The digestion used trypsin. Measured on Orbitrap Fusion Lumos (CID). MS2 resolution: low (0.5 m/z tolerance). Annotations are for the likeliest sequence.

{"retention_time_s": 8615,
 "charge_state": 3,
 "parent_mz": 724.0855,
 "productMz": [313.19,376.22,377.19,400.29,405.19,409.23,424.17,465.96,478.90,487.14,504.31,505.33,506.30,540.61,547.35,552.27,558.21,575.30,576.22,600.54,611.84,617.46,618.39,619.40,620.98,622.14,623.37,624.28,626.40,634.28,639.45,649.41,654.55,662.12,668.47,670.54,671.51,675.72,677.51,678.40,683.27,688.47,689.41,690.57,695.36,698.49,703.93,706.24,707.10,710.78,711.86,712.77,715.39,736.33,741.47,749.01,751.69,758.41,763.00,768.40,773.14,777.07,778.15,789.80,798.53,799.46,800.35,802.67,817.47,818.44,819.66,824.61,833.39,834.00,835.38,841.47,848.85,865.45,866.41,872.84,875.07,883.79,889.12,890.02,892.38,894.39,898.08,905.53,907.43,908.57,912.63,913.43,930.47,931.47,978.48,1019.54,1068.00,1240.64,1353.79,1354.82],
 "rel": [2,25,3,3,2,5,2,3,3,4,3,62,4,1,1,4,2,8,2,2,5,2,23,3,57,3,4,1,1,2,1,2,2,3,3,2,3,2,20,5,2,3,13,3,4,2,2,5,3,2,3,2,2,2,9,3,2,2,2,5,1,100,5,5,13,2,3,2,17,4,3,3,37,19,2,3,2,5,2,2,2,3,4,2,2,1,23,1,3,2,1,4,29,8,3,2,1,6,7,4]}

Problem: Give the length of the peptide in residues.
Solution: The peptide is 17 residues long.

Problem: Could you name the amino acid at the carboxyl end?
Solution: Lysine [K].

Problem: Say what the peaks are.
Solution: 777.07 (b14^2); 505.33 (y2); 620.98 (y9^2 or b11^2); 833.39 (b15^2); 930.47 (b8 or y6); 376.22 (y1); 898.08 (b16^2); 618.39 (y3); 677.51 (y10^2 or b12^2); 817.47 (y5); 689.41 (y4); 798.53 (y12^2); 741.47 (y11^2 or b13^2); 575.30 (b5); 506.30 (y2 iso1); 818.44 (y5 iso1); 690.57 (y4 iso1); 619.40 (y3 iso1); 576.22 (b5 iso1)

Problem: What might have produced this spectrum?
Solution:
- LYQGINQLPNVIQALEK[TMT6plex] (prob. 98%)